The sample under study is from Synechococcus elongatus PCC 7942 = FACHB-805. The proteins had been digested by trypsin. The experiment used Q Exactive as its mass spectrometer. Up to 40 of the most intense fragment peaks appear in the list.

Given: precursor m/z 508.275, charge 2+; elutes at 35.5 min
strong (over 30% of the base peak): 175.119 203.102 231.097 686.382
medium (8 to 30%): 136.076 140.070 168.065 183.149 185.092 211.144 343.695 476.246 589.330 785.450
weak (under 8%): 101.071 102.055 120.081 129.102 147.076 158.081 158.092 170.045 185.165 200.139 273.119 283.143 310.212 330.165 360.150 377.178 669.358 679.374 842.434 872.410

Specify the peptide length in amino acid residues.
The peptide has 9 residues.

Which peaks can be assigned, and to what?
175.119 [y1]; 377.178 [y3]; 476.246 [y4]; 589.330 [y5]; 686.382 [y6]; 343.695 [y6²⁺]; 785.450 [y7]; 231.097 [b2]; 330.165 [b3]; 158.092 [y1-NH3]; 273.119 [y2-NH3]; 360.150 [y3-NH3]; 669.358 [y6-NH3]; 203.102 [a2]; 183.149 [int(PI-CO)]; 211.144 [int(PI)]; 310.212 [int(VPI)]; 102.055 [immonium E]

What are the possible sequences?
TEVPIVSDR
Certainty: near certain, 99%

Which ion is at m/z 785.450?
Assignment for m/z 785.450: y7, i.e. the last 7 residues (VPIVSDR), charge 1+.

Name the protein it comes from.
Cytochrome b559 subunit alpha (psbE, Q8KPP3), residues 62 to 70.